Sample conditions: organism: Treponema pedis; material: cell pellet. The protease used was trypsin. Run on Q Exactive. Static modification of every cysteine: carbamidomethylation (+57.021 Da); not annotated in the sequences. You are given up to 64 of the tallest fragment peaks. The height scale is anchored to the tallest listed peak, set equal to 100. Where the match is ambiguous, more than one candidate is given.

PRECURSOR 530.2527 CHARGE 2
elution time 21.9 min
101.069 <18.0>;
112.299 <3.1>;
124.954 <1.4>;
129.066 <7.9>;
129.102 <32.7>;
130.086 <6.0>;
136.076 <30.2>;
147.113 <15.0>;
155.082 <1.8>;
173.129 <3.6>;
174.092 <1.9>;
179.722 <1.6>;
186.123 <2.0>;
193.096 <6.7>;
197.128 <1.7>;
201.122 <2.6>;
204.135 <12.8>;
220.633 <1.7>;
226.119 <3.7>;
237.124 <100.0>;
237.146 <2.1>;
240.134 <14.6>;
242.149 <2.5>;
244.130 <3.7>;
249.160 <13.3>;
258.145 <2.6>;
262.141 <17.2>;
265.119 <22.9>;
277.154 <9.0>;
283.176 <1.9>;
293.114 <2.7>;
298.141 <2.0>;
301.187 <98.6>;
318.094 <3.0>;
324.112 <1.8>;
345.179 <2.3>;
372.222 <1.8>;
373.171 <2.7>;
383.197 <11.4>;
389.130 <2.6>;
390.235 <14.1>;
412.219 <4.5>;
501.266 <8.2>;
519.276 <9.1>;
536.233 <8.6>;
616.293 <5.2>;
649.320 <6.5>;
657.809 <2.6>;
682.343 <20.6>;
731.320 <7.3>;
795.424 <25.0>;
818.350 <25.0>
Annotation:
101.07,a2
129.07,b2
129.10,y1-H2O
130.09,y1-NH3
147.11,y1
186.12,y2-H2O
204.14,y2
242.15,b3
283.18,y3-H2O
298.14,int. AEP
301.19,y3
318.09,int. SDD
389.13,int. SDDA
412.22,y4-H2O
501.27,y5
616.29,y6
731.32,y7
818.35,y8
Candidate: GALSDDAEPGK
Probability: 0.99
Bonds covered: 8 of 10 | Protein match: Lipoprotein (TPE_0335, S6A2N4) | Position in protein: 52-62 | Stretches of unproven order: G1-A2, A7-E8
Looks chimeric with: TYIYEKDK/2 at m/z 530.27, with y2 262.14, b2 265.12, y3 390.24, y4 519.28, y5 682.34, y6 795.42